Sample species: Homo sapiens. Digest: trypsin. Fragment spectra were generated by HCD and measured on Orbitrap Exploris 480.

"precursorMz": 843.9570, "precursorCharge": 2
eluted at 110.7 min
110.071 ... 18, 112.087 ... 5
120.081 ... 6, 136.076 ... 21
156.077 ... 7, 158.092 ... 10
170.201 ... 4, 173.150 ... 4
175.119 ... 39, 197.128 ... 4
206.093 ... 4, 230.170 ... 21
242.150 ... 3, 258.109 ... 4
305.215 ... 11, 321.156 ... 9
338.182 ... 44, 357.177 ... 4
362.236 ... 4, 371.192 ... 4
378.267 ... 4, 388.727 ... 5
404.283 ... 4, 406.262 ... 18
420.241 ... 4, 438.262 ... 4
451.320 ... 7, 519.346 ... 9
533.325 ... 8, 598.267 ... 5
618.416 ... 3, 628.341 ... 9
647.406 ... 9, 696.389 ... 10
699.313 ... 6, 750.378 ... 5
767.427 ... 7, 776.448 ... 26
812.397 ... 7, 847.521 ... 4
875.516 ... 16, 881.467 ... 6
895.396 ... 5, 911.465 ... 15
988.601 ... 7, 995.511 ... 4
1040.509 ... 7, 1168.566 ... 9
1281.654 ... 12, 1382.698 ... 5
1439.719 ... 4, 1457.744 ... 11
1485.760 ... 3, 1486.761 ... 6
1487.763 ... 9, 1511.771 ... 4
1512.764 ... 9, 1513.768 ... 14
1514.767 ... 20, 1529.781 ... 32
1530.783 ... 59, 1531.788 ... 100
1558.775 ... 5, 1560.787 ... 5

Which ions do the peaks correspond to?
immonium R-NH3 = 112.09; immonium Y = 136.08; y1-NH3 = 158.09; y1 = 175.12; cleaved tag = 305.22; y2-NH3 = 321.16; y2 = 338.18; internal QEV = 357.18; internal LQE = 371.19; a1 = 378.27; b1 = 406.26; b2 = 519.35; y4 = 598.27; b3 = 647.41; y5 = 699.31; b4 = 776.45; y6 = 812.40; a5 = 847.52; b5 = 875.52; y7 = 911.47; b6 = 988.60; y8 = 1040.51; y9 = 1168.57; y10 = 1281.65

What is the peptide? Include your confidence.
(tmtpro)-TLQEVLTMEYR - 0.99
Apparently also in the isolation window: (tmtpro)-DLYANNVLSGGTTMYPGIADR (3+), giving b2 = 533.33; y6 = 628.34; b3 = 696.39; b4 = 767.43; b5 = 881.47; b6 = 995.51